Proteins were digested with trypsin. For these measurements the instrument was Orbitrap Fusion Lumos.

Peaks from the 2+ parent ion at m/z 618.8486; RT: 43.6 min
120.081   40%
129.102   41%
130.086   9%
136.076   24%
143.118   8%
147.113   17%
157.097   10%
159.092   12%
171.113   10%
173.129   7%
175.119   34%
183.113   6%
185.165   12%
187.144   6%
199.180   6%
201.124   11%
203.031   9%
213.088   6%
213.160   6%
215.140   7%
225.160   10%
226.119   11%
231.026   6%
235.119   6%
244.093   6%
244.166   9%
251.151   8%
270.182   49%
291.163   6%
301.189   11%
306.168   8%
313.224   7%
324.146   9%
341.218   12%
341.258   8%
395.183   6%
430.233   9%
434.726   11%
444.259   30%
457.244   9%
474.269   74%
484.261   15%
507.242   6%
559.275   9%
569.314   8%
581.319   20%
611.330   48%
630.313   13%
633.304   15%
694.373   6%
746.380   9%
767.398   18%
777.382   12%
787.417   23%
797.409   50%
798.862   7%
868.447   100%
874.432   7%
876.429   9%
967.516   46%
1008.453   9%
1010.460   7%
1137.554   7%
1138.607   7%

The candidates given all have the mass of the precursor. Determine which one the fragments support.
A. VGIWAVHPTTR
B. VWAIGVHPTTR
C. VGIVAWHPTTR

Candidate C, VGIVAWHPTTR. Matched b and y ions by option: 9 for A, 5 for B and 12 for C.

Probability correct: 0.95
Explained peaks:
175.119 y1
474.269 y4
611.330 y5
306.168 y5²⁺
797.409 y6
868.447 y7
434.726 y7²⁺
967.516 y8
484.261 y8²⁺
569.314 y10²⁺
157.097 b2
270.182 b3
457.244 y4-NH3
129.102 a2
143.118 internal GI-CO
171.113 internal GI
185.165 internal IV-CO
213.160 internal IV
235.119 internal HP
324.146 internal WH
341.218 internal GIVA
395.183 internal AWH
159.092 immonium W